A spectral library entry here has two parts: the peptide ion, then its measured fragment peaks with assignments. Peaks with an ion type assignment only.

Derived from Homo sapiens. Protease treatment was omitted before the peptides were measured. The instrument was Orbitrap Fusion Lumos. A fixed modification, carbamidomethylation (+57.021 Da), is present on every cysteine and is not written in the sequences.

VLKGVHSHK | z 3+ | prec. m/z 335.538
110.071=20 <imm. H>
129.102=100 <y1-H2O>
130.086=12 <y1-NH3>
147.113=10 <y1>
185.165=28 <a2>
225.098=19 <HS internal>
266.161=14 <y2-H2O>
284.171=16 <y2>
294.155=11 <GVH internal>
323.674=5 <y6-H2O^2+>
353.193=12 <y3-H2O>
371.203=19 <y3>
381.187=12 <GVHS internal>
422.250=7 <KGVH internal>
453.269=8 <y8^2+>
490.251=28 <y4-H2O>
508.261=15 <y4>
607.330=6 <y5>
646.341=37 <y6-H2O>
664.352=97 <y6>
774.434=29 <y7-H2O>
792.447=50 <y7>
Posterior probability: 0.99

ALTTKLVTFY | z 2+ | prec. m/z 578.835
120.081=74 <imm. F>
136.076=31 <imm. Y>
157.133=77 <a2>
182.081=91 <y1>
185.128=39 <b2>
221.128=22 <TF-CO internal>
249.122=25 <TF internal>
329.149=42 <y2>
628.405=27 <b6>
727.470=29 <b7>
770.445=16 <y6>
810.505=63 <b8-H2O>
828.520=50 <b8>
871.495=20 <y7>
972.538=100 <y8>
975.591=27 <b9>
Posterior probability: 0.99